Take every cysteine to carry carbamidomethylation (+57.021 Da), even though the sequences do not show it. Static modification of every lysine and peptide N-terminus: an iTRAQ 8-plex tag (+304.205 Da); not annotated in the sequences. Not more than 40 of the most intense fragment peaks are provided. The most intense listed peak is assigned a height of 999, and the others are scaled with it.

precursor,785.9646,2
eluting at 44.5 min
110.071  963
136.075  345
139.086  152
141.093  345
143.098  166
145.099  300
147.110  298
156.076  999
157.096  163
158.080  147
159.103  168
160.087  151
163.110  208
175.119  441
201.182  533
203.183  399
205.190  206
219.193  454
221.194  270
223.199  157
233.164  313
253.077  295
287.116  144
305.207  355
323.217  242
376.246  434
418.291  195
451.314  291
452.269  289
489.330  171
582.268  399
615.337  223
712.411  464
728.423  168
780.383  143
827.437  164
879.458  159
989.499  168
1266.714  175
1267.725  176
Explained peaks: immonium H 110.071, y1 175.119, b1 376.246, b2 489.330, y6 712.411, y7 827.437
Candidate: ALAALN(deam)SHLLSR
Reliability: 0.65

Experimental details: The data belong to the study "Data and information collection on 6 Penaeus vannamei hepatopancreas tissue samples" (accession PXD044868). This sample is of Penaeus vannamei origin. Experimental condition: material: hepatopancreas; treatment: white spot syndrome virus infection; time: 12 h post infection. Protein digestion was performed with trypsin. The mass spectrometer used for acquisition was Q Exactive HF.